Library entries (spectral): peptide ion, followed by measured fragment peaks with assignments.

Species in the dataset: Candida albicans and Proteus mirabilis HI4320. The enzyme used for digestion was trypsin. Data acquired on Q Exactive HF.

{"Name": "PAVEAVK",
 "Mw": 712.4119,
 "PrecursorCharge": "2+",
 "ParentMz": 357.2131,
 "moz": [120.081, 121.340, 129.066, 129.102, 130.086, 130.096, 136.076, 141.102, 143.118, 147.113, 152.057, 158.092, 169.097, 171.113, 173.091, 173.129, 175.119, 183.077, 183.112, 183.149, 201.087, 201.123, 211.144, 218.151, 221.104, 228.171, 229.118, 240.172, 244.165, 246.181, 247.584, 249.098, 253.166, 260.197, 268.165, 287.008, 288.204, 300.155, 317.218, 328.152, 328.227, 343.198, 368.227, 369.176, 371.190, 385.256, 396.753, 397.207, 428.252, 440.249, 446.261, 452.269, 458.949, 468.243, 545.331, 616.368, 638.416],
 "int": [8, 3, 4, 79, 86, 3, 11, 72, 33, 100, 7, 6, 68, 37, 5, 9, 25, 3, 13, 55, 17, 8, 17, 5, 4, 9, 33, 5, 5, 26, 4, 8, 4, 17, 25, 8, 4, 83, 24, 7, 8, 8, 4, 5, 37, 15, 6, 22, 11, 8, 17, 7, 4, 18, 22, 41, 6],
 "assignment": ["", "", "", "y1-H2O", "y1-NH3", "", "", "a2", "int. AV-CO", "y1", "", "", "b2", "int. AV", "int. EA-CO", "", "", "int. EA-H2O", "", "", "int. EA", "int. VE-CO", "", "", "", "y2-H2O", "int. VE", "a3", "", "y2", "", "", "", "", "b3", "", "", "int. AVE", "y3", "", "", "", "", "", "int. AVEA", "", "", "b4", "y4-H2O", "a5", "y4", "", "", "b5", "y5", "y6", ""]}
Probability correct: 0.99

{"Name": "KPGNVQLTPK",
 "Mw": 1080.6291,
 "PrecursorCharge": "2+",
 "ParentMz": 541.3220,
 "moz": [120.081, 127.086, 129.102, 130.087, 136.062, 136.075, 138.055, 143.118, 147.113, 152.057, 155.082, 156.127, 171.112, 172.072, 175.119, 177.990, 187.144, 200.661, 209.128, 226.156, 244.166, 269.123, 276.966, 294.975, 340.197, 345.212, 352.940, 368.192, 370.954, 401.238, 402.242, 425.039, 434.208, 440.287, 479.225, 496.261, 513.307, 573.795, 578.228, 609.326, 624.341, 654.350, 692.377, 838.475, 953.537],
 "int": [13, 7, 83, 40, 94, 17, 7, 18, 41, 30, 8, 6, 8, 9, 22, 5, 21, 6, 12, 35, 100, 22, 10, 9, 13, 9, 8, 22, 30, 12, 21, 18, 7, 8, 7, 9, 7, 6, 8, 10, 11, 7, 12, 13, 20],
 "assignment": ["", "", "y1-H2O", "y1-NH3", "", "", "", "", "y1", "", "", "", "", "", "", "", "", "", "b2-NH3", "b2", "y2", "int. PGN", "", "", "", "y3", "", "int. PGNV", "", "", "", "", "", "y4-H2O", "", "", "", "", "", "", "b6", "", "", "b8", "y9"]}
Probability correct: 0.99